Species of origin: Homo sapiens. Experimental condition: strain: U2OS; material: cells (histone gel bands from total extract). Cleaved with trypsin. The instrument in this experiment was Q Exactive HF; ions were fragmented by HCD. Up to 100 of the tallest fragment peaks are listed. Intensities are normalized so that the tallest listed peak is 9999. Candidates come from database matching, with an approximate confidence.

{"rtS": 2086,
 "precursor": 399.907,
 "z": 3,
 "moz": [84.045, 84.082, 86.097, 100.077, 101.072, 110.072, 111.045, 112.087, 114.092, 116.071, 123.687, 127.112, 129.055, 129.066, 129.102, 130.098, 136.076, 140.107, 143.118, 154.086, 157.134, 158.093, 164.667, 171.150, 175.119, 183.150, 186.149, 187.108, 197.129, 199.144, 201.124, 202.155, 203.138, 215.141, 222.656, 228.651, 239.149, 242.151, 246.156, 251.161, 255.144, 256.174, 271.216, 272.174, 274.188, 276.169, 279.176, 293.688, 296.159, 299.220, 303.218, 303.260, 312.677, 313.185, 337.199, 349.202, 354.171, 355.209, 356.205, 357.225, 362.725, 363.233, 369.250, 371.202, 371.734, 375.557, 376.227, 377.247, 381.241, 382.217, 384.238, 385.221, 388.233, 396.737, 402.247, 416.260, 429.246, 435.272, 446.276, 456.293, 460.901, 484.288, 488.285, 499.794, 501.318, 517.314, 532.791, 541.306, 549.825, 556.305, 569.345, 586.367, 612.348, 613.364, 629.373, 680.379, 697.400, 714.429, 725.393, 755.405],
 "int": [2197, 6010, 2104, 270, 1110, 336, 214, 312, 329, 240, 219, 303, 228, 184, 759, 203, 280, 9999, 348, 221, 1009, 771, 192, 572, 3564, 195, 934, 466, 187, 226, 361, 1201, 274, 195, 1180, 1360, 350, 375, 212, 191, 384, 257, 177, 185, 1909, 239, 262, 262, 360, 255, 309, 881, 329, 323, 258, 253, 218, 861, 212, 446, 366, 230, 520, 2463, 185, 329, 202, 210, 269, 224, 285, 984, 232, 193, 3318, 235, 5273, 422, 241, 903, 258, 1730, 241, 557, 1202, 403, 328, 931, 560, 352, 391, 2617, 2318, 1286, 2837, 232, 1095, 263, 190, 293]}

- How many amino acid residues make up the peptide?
  Length: 9 residues.

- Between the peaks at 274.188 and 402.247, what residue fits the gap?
  Spacing 128.059 -> glutamine (Q), residue mass 128.059.

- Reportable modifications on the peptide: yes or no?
  Yes, this peptide has propionylation on K6.

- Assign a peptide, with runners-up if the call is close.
  VRDIQK[Propionyl]QVR
Est. probability: 90%

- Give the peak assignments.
  84.045 [Q-NH3 immonium], 86.097 [L/I immonium], 101.072 [Q immonium], 112.087 [R-NH3 immonium], 158.093 [y1-NH3+], 175.119 [y1+], 239.149 [b2-NH3+], 256.174 [b2+], 274.188 [y2+], 293.688 [y4++], 349.202 [y5-NH3++], 371.202 [b3+], 384.238 [y3-H2O+], 385.221 [y3-NH3+], 402.247 [y3+], 456.293 [a4+], 484.288 [b4+], 541.306 [y8-NH3++], 549.825 [y8++], 569.345 [y4-NH3+], 586.367 [y4+], 612.348 [b5+], 697.400 [y5-NH3+], 714.429 [y5+]

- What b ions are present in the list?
  b2, b3, b4 and b5.

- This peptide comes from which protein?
  Delta(24)-sterol reductase (DHCR24, Q15392), residues 71 to 79.